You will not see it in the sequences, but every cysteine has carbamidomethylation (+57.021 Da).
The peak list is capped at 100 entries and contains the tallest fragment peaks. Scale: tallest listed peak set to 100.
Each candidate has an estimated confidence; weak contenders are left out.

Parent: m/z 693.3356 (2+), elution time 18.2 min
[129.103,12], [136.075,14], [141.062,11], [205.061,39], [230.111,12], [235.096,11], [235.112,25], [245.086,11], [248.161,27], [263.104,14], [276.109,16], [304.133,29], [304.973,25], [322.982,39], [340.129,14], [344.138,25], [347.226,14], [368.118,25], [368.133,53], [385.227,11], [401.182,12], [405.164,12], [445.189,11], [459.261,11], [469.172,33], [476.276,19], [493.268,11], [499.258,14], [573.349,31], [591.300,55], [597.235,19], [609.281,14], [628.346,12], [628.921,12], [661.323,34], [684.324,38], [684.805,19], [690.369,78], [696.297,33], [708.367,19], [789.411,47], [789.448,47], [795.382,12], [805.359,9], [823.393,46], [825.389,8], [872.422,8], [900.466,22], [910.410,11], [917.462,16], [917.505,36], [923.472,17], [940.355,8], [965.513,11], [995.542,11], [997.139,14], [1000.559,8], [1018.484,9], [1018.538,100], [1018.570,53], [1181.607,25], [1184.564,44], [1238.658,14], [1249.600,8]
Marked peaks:
248.16 y2
347.23 y3
476.28 y4
591.30 y5
690.37 y6
789.45 y7
917.51 y8
1018.54 y9
1181.61 y10
205.06 b2
368.13 b3
469.17 b4
597.24 b5
696.30 b6
795.38 b7
910.41 b8
129.10 y1-H2O
900.47 y8-NH3
340.13 a3
684.32 parent-H2O 2+
136.08 Y immonium
Top hit: M[Oxidation]GYTQVVDEVTK [very high, 99%]
Molecular formula: C59H96N14O22S
Calculated monoisotopic mass: 1384.6544 Da
Explained intensity: 47%
Bonds covered: 9 of 11
Precursor neutral mass: 1384.657 Da
Order not shown by the fragments: M1-G2, T11-K12

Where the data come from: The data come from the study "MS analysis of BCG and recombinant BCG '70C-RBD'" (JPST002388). Recorded for this sample: organism: Mycobacterium bovis BCG; medium: Sauton medium; extract: SDS-PAGE gel band, in-gel trypsin digest. Enzyme used for proteolysis: trypsin. MS used: TripleTOF 5600.